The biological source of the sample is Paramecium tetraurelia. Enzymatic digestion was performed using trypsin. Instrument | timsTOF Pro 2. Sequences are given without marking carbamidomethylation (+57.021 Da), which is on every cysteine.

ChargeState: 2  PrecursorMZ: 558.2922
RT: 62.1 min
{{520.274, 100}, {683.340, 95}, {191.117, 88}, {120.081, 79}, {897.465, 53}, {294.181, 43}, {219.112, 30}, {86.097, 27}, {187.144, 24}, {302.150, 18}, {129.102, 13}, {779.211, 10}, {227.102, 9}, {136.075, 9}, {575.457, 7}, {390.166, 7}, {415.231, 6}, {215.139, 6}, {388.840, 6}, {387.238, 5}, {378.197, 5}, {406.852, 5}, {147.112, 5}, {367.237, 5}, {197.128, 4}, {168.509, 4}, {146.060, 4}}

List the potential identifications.
AFTIYPEFK
How sure: confident, 99%

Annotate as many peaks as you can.
- Imm-L/I, 86.10
- Imm-F, 120.08
- y1-H2O, 129.10
- Imm-Y, 136.08
- y1, 147.11
- TI-CO internal, 187.14
- a2, 191.12
- TI-H2O internal, 197.13
- TI internal, 215.14
- b2, 219.11
- PE internal, 227.10
- y2, 294.18
- b3-H2O, 302.15
- YPE internal, 390.17
- b4-H2O, 415.23
- y4, 520.27
- y5, 683.34
- y7, 897.47

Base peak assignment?
Peak at m/z 520.274, assigned y4: the last 4 residues (PEFK), charge 1+.

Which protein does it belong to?
Poly(A) RNA polymerase mitochondrial-like central palm domain-containing protein (GSPATT00019202001, A0DPQ3), residues 194 to 202 (not unique: other genes encoding it, 1).